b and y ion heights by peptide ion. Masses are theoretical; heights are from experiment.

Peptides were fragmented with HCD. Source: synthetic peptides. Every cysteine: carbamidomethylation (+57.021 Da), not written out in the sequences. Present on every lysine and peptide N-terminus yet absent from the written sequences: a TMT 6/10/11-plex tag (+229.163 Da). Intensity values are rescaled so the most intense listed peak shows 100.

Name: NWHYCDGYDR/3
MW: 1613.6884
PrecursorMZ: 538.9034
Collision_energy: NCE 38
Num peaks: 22
175.119 100 y1
290.146 8 y2
334.179 93 b3²⁺
344.213 79 b1
393.148 3 y6²⁺
415.711 16 b4²⁺
453.209 5 y3
474.679 2 y7²⁺
495.726 6 b5²⁺
510.231 96 y4
530.292 51 b2
543.209 7 y8²⁺
553.240 11 b6²⁺
581.750 8 b7²⁺
625.258 33 y5
636.249 1 y9²⁺
667.351 42 b3
720.796 3 b9²⁺
785.288 58 y6
830.415 3 b4
948.352 43 y7
1085.411 3 y8

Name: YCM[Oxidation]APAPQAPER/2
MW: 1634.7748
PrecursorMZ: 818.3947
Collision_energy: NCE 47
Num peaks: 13
175.119 100 y1
393.234 76 b1
401.214 41 y3
472.251 23 y4
553.264 74 b2
600.310 4 y5
622.282 6 y11²⁺
697.363 33 y6
700.300 11 b3
768.400 7 y7
771.337 10 b4
865.453 40 y8
936.490 23 y9

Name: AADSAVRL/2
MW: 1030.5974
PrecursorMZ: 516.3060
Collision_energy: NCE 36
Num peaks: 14
132.102 3 y1
288.203 5 y2
301.207 11 b1
372.244 7 b2
387.271 2 y3
450.759 33 b7²⁺
458.309 3 y4
487.271 93 b3
545.341 100 y5
574.303 28 b4
645.341 95 b5
660.367 7 y6
731.405 19 y7
744.409 37 b6

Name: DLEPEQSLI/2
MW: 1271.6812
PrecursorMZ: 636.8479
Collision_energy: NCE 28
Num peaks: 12
132.102 3 y1
245.186 15 y2
332.218 4 y3
458.281 4 b2
460.277 3 y4
587.324 100 b3
684.377 3 b4
686.372 3 y6
813.419 48 b5
941.478 23 b6
1028.510 37 b7
1141.594 5 b8

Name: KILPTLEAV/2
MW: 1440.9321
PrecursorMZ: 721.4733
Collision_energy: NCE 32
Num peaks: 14
118.086 3 y1
189.123 4 y2
455.828 2 b4²⁺
506.352 27 b5²⁺
562.894 30 b6²⁺
587.428 4 b1
627.415 100 b7²⁺
629.350 6 y6
662.934 52 b8²⁺
700.512 6 b2
813.596 16 b3
1011.697 4 b5
1124.781 4 b6
1253.823 3 b7